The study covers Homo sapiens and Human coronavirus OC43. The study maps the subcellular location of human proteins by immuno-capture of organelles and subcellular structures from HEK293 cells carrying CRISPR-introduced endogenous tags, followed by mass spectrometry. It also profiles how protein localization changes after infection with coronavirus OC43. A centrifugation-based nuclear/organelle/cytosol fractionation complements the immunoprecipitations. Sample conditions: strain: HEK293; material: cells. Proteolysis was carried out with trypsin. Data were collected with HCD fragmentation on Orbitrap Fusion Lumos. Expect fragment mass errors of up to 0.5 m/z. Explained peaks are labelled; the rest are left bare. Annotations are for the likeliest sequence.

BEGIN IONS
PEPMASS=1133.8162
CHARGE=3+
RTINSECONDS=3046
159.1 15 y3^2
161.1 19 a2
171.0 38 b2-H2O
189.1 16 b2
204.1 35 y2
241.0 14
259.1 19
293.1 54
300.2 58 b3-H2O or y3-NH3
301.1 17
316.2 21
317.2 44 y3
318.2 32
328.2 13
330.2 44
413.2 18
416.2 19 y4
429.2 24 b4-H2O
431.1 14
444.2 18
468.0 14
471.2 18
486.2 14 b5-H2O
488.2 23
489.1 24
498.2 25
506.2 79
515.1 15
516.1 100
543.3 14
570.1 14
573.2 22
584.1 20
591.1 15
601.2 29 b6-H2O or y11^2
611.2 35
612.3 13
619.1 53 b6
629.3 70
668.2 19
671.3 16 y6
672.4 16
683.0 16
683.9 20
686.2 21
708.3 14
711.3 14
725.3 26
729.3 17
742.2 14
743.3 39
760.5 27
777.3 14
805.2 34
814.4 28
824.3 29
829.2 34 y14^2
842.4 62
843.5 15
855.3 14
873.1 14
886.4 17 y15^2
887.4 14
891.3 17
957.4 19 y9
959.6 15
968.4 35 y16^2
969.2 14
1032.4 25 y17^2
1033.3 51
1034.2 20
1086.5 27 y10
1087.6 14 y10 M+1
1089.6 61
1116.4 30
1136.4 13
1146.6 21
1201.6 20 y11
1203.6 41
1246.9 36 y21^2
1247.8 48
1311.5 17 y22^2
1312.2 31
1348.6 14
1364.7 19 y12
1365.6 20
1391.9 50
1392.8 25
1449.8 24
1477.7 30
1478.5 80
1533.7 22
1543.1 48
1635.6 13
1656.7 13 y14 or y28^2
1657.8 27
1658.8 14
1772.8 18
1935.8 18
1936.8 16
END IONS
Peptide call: STEEGDC[Carbamidomethyl]ESDLLEYDYEYDENGDRVVLGK 99%
Modified residues: carbamidomethylation on C7
Precursor mass error: +0.3 ppm
Intensity explained: 25%
Protein's organism: Homo sapiens
Precursor neutral mass: 3398.427 Da